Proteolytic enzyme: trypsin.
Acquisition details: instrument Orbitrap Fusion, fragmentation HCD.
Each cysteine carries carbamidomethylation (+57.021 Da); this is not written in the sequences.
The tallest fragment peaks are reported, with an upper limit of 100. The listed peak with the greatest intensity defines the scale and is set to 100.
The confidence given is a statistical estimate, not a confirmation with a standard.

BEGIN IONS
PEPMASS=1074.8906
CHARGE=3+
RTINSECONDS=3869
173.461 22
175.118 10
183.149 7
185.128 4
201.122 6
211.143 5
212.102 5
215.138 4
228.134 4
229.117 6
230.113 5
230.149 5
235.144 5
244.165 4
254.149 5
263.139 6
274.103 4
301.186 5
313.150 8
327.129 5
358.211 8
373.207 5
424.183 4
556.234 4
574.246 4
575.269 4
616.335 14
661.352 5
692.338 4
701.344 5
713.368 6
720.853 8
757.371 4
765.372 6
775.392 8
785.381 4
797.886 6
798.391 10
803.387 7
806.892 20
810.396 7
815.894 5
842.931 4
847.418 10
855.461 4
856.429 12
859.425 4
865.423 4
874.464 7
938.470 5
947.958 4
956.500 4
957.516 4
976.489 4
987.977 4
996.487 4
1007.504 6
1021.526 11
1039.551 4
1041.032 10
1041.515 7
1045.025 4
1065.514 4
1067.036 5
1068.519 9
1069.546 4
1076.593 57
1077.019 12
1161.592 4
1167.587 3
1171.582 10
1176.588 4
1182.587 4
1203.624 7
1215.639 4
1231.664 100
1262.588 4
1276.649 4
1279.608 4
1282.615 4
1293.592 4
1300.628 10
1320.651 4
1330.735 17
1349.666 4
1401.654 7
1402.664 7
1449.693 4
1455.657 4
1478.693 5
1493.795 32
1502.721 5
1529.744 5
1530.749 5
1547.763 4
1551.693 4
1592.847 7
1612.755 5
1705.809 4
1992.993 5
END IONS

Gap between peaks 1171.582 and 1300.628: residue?
A residue mass of 129.043, that of glutamate (E), matches the observed gap of 129.046.

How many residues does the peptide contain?
32 residues long.

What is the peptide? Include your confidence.
GDTATGATKPATVETGATVYVPLFVNQGDTIK, probability 0.99

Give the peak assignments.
[(661.352, "y(6)"), (775.392, "y(7)"), (874.464, "y(8)"), (1021.526, "y(9)"), (1231.664, "y(11)"), (616.335, "y(11)++"), (1330.735, "y(12)"), (1493.795, "y(13)"), (1592.847, "y(14)"), (274.103, "b(3)"), (574.246, "b(7)"), (803.387, "b(9)"), (1171.582, "b(13)"), (1300.628, "b(14)"), (701.344, "b(15)++"), (1529.744, "b(17)"), (765.372, "b(17)++"), (815.894, "b(18)++"), (865.423, "b(19)++"), (996.487, "b(21)++"), (1045.025, "b(22)++"), (327.129, "b(4)-H2O"), (556.234, "b(7)-H2O"), (785.381, "b(9)-H2O"), (1282.615, "b(14)-H2O"), (692.338, "b(15)-H2O++"), (720.853, "b(16)-H2O++"), (806.892, "b(18)-H2O++"), (856.429, "b(19)-H2O++"), (987.977, "b(21)-NH3++"), (1215.639, "b(25)-H2O++"), (183.149, "internal PL-CO"), (201.122, "internal TV"), (211.143, "internal PL"), (212.102, "internal ATG-H2O"), (215.138, "internal TI"), (229.117, "internal VE"), (230.113, "internal ATG"), (230.149, "internal TK"), (235.144, "internal VY-CO"), (263.139, "internal VY"), (301.186, "internal ATK"), (358.211, "internal PLF"), (1530.749, "b(17) iso1")]